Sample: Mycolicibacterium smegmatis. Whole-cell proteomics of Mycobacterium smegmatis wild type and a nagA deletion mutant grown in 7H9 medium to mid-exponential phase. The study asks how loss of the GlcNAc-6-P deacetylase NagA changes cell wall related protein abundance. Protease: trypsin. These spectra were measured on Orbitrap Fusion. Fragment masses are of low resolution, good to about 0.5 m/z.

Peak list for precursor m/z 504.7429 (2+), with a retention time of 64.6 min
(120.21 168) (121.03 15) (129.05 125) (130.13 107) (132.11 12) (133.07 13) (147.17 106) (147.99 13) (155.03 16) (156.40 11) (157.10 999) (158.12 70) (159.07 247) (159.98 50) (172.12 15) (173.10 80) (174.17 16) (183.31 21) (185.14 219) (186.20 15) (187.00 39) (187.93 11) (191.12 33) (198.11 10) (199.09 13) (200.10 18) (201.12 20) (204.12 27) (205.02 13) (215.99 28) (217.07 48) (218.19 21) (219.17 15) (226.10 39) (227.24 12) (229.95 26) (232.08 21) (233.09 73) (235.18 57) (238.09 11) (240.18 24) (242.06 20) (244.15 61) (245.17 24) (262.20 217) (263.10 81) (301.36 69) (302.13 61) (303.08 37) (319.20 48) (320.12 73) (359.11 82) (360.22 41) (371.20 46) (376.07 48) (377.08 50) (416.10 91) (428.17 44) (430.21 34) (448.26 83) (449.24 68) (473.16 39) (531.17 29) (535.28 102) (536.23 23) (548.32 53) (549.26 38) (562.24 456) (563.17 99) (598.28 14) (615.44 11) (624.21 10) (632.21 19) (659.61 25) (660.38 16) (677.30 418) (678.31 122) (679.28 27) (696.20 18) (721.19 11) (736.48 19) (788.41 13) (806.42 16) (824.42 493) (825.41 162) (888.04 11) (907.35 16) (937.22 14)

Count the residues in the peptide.
Its length is 9 residues.

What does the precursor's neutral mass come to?
The value is 1007.471 Da, the product of (m/z − 1.00728) and 2.

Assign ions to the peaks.
120.21,imm(F)
129.05,y1-H2O
147.17,y1
157.10,a2
159.07,imm(W)
185.14,b2
262.20,y2
448.26,y3
562.24,y5
563.17,y5 M+1
677.30,y6
678.31,y6 M+1
824.42,y7
825.41,y7 M+1

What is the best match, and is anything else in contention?
ALFDGGWDK
Certainty: 0.99
Could also be: none in contention

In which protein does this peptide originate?
Broad-specificity linear acyl-CoA dehydrogenase FadE5 (fadE5, Q3L887), residues 86 to 94.

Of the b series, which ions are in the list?
b2.

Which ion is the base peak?
The peak at m/z 157.10 is the ion a2, which here means the first 2 residues (AL), charge 1+, minus CO.